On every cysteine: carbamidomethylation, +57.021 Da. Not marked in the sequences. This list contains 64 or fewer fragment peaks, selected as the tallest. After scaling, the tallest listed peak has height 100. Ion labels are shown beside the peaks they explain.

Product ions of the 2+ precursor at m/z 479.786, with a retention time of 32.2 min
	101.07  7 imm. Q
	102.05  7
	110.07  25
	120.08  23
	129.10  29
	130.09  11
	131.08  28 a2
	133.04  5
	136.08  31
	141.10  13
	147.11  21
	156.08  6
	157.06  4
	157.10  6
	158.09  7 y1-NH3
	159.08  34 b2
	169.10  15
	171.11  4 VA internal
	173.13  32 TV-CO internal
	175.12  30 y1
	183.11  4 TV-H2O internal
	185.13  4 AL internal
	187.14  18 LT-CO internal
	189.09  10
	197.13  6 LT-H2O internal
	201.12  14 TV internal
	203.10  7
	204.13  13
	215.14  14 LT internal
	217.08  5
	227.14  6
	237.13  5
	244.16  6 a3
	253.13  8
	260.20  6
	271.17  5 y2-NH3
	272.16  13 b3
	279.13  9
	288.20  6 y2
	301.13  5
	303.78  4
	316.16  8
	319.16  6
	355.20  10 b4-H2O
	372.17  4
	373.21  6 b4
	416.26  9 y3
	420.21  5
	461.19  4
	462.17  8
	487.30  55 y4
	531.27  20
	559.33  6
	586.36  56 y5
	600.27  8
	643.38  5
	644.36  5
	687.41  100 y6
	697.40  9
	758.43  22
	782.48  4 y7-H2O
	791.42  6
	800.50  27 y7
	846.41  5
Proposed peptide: SALTVAQLR
Confidence: confident, 99%
Formula: C41H75N13O13
Calculated monoisotopic mass: 957.5607 Da
Matched intensity: 56%
Backbone bonds with an ion: 7 of 8
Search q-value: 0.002
Measured neutral mass: 957.557 Da
Order taken from the database: S1-A2

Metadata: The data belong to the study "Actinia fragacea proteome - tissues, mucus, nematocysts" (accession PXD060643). Sample: Actinia fragacea. The digesting enzyme was trypsin. Note that the data were acquired on Q Exactive HF with HCD fragmentation.